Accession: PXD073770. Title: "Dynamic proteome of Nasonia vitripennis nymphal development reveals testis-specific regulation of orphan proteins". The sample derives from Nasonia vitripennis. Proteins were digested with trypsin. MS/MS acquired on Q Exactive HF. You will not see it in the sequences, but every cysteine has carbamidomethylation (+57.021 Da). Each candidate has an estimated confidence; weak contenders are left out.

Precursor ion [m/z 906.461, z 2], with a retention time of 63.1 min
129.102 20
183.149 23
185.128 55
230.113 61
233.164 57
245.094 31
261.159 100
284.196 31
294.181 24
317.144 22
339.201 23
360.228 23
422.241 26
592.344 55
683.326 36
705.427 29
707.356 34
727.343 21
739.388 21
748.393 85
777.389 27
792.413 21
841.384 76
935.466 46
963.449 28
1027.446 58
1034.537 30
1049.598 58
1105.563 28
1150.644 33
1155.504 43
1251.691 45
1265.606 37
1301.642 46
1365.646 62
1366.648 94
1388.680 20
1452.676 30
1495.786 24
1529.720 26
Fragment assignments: y2 +FK = 294.181, y3 +Q = 422.241, y5 +GL = 592.344, y6 +I = 705.427, y10 = 1049.598, y11 +T = 1150.644, y12 +T = 1251.691, y14 +PM(ox) = 1495.786, y14 2+ = 748.393, b2 +TQ = 230.113, b3 +S = 317.144, y1-H2O = 129.102, y14-H2O 2+ = 739.388
Best candidate: TQSPM(ox)TTGTSVIGLQFK, 0.99
Modified residues: oxidation on M5
Molecular formula: C78H130N20O27S
Calculated mass: 1810.9135 Da
Cleavages seen: 9 of 16
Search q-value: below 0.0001
Species: Nasonia vitripennis
Neutral mass: 1810.907 Da
Probable second peptide in the scan: IAVYTCAVDITQTETK (2+), giving b2 = 185.128, b3 = 284.196, y6 = 707.356, y8 = 935.466, y9 = 1034.537, y11 = 1265.606, y12 = 1366.648, y13 = 1529.720